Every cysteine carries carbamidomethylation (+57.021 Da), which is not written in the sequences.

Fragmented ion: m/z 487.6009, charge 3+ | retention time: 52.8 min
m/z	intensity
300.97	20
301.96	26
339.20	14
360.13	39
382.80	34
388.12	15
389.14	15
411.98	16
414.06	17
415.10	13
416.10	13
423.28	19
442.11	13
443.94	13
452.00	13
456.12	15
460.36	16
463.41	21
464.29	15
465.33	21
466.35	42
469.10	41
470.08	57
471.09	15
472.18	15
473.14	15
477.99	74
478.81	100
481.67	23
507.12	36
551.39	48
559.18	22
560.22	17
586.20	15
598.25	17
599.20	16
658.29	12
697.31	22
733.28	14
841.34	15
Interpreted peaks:
m/z 360.13: y4
m/z 507.12: y5 +M[Oxidation]
m/z 339.20: y7(2+) +GL
m/z 382.80: y8(2+) +S
m/z 598.25: b6
m/z 697.31: b7 +V
m/z 841.34: b9 +SG
m/z 477.99: b10(2+) +L
m/z 551.39: b11(2+) +M[Oxidation]
m/z 481.67: parent-H2O(3+)
Possible identities:
#1 KGEILGVSGLM[Oxidation]GAGR | high, 99%
Elemental formula: C61H109N19O20S
Theoretical neutral mass: 1459.7817 Da
Precursor error: -0.6 ppm
Explained intensity: 33%
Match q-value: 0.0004
Observed mass: 1459.781 Da

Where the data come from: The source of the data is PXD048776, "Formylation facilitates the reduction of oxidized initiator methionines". The sample comes from Escherichia coli. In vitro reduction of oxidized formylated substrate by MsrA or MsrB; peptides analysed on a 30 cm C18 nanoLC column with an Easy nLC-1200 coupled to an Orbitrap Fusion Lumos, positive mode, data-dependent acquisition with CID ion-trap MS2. Experimental condition: method: C18 nanoLC, Orbitrap Fusion Lumos, positive mode, DDA CID. Cleavage enzyme: trypsin. Peptides were fragmented with CID. Fragment m/z values are accurate only to about 0.5.